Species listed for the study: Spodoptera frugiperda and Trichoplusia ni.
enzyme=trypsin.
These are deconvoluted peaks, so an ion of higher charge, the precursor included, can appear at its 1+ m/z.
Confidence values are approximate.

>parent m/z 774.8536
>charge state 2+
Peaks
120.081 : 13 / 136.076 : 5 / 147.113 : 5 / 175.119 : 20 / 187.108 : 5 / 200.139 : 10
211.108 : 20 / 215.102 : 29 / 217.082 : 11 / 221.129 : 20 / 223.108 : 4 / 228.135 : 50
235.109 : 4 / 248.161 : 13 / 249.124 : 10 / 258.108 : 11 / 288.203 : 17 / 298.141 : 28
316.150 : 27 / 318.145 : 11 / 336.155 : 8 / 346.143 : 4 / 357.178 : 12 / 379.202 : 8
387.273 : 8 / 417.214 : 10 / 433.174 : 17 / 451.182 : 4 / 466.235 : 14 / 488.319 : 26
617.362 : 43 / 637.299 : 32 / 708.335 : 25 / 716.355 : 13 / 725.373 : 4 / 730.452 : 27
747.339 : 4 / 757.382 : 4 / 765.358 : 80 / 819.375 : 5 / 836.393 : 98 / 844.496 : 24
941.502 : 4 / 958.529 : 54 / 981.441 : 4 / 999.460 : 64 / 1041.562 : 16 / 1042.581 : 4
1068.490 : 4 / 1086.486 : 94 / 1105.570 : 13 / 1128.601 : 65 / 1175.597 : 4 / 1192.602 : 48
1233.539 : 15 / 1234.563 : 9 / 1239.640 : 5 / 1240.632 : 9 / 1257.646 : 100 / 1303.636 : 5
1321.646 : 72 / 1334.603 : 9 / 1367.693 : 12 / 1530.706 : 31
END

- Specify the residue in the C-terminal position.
  The residue is lysine (K).

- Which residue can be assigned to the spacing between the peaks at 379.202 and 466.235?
  The gap equals 87.033 and corresponds to serine (S), which has a residue mass of 87.032.

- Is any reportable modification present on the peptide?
  The answer is no.

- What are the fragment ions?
  120.081 (imm F), 136.076 (imm Y), 147.113 (y1), 187.108 (a2), 215.102 (b2), 217.082 (int DT), 221.129 (int TF-CO), 235.109 (int FS), 248.161 (y2), 249.124 (int TF), 298.141 (b3-H2O), 316.150 (b3), 318.145 (int TFS-H2O), 336.155 (int TFS), 379.202 (y3), 451.182 (int DTFS), 466.235 (y4), 637.299 (y6), 708.335 (y7), 747.339 (y8-H2O), 765.358 (y8), 819.375 (y9-NH3), 836.393 (y9), 981.441 (y10-H2O), 999.460 (y10), 1068.490 (y11-H2O), 1086.486 (y11), 1334.603 (y13)

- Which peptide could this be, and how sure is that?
  VDTFSYAGAGNSMTK (0.99)

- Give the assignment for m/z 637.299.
  The peak at m/z 637.299 is assigned to y6, which represents the last 6 residues (GNSMTK), charge 1+.

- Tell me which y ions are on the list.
  y1, y2, y3, y4, y6, y7, y8, y9, y10, y11 and y13.